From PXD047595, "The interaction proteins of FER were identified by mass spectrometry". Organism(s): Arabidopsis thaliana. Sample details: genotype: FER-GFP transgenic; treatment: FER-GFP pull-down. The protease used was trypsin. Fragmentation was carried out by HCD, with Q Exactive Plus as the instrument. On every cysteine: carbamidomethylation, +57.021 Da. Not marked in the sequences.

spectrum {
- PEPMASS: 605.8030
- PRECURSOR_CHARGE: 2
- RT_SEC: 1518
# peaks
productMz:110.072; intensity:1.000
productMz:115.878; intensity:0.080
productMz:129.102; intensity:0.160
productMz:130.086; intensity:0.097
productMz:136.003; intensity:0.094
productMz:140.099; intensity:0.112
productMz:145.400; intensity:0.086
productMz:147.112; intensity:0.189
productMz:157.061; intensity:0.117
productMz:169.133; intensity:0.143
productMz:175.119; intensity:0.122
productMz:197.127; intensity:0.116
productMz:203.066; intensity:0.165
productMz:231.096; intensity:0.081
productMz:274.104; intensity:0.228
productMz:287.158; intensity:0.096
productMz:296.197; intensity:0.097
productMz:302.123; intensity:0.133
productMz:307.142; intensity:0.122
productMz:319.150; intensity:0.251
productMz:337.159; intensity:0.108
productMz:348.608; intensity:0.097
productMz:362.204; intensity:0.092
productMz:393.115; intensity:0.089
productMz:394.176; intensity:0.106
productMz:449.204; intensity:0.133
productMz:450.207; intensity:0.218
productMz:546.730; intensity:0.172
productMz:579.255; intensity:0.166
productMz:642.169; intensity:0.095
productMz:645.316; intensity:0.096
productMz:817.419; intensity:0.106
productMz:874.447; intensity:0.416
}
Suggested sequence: AQHPVVNASCK
Certainty: 0.99
Also possible: none
Chemical formula: C50H83N17O16S; Explained intensity: 57%; Bonds covered: 5 of 10; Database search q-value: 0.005; Termini: one end was not made by the enzyme
Ion assignments: imm(H) = 110.072, y1-H2O+ = 129.102, y1-NH3+ = 130.086, y1+ = 147.112, internal-PV-CO = 169.133, internal-PV = 197.127, internal-PVV = 296.197, y2+ = 307.142, b3-H2O+ = 319.150, b3+ = 337.159, y3+ = 394.176, y5+ = 579.255, b8+ = 817.419, y8+ = 874.447